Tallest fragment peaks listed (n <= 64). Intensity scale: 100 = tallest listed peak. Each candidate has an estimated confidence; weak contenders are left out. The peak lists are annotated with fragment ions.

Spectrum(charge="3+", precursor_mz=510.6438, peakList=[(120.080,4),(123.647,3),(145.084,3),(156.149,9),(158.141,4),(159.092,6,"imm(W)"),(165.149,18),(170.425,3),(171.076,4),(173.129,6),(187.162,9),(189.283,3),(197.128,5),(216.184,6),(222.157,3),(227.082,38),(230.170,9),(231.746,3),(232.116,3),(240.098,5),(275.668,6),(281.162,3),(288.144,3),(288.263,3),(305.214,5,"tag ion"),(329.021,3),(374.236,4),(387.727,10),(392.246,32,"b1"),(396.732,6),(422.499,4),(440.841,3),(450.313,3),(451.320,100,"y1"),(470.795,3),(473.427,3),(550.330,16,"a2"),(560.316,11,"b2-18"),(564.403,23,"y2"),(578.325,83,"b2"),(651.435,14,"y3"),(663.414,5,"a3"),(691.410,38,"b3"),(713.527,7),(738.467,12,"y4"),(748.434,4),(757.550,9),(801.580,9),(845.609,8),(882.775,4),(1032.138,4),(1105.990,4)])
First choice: [TMTpro]-SWITSSLK[TMTpro] (0.99)
Chemical formula: C58[13C]14H118N12[15N]4O19; Precursor mass error: -0.9 ppm; Intensity explained: 58%; Order not shown by the fragments: none

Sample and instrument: Digestion protease: trypsin. Tandem mass spectra were obtained on Orbitrap Exploris 480. Where isotope peaks gave a fragment's charge, it was converted to its singly charged m/z.